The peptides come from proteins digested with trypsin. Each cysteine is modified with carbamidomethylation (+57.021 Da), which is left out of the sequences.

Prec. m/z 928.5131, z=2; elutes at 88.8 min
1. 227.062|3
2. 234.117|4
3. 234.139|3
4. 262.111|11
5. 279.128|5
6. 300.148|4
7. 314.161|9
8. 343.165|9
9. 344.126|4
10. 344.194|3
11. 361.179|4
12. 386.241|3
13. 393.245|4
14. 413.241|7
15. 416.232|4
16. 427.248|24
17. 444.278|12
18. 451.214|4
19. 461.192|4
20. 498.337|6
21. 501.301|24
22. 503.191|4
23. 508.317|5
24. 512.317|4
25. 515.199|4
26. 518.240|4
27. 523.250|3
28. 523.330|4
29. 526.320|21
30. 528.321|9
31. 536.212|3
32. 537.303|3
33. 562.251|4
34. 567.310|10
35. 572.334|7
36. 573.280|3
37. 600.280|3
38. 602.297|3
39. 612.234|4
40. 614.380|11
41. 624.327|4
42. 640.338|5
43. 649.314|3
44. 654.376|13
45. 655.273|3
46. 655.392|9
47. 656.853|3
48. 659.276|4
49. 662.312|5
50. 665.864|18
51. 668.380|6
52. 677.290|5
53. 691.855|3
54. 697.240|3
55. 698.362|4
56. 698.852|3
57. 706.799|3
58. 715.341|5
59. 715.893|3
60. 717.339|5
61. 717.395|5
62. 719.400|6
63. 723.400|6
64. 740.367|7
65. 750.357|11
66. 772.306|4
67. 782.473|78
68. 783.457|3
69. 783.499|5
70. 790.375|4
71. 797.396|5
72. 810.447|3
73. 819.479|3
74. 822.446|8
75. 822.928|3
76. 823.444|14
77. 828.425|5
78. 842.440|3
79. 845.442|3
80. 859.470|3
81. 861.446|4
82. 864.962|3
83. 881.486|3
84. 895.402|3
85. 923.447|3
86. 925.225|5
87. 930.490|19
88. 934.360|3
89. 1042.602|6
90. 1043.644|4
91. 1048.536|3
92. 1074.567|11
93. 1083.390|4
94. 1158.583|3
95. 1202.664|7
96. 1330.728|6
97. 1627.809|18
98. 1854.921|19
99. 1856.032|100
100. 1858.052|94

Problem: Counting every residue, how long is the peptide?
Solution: Its length is 17 residues.

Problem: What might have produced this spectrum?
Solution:
  IVVDVQCIFPALGPLSK [99%]

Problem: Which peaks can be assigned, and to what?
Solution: y4 (444.278), y5 (501.301), y6 (614.380), y8 (782.473), y11 (1202.664), y12 (1330.728), y12++ (665.864), y15++ (822.446), b4 (427.248), b5 (526.320), b6 (654.376), b9 (1074.567), y12-H2O++ (656.853), b5-H2O (508.317), b7-NH3 (797.396), precursor (1856.032), internal DVQC (503.191), internal CIFP (518.240)

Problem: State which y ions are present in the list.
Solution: y4, y5, y6, y8, y11, y12 and y15.

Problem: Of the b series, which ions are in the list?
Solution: b4, b5, b6 and b9.

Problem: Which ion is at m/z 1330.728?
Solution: That peak, m/z 1330.728, is y12: the last 12 residues (QCIFPALGPLSK), charge 1+.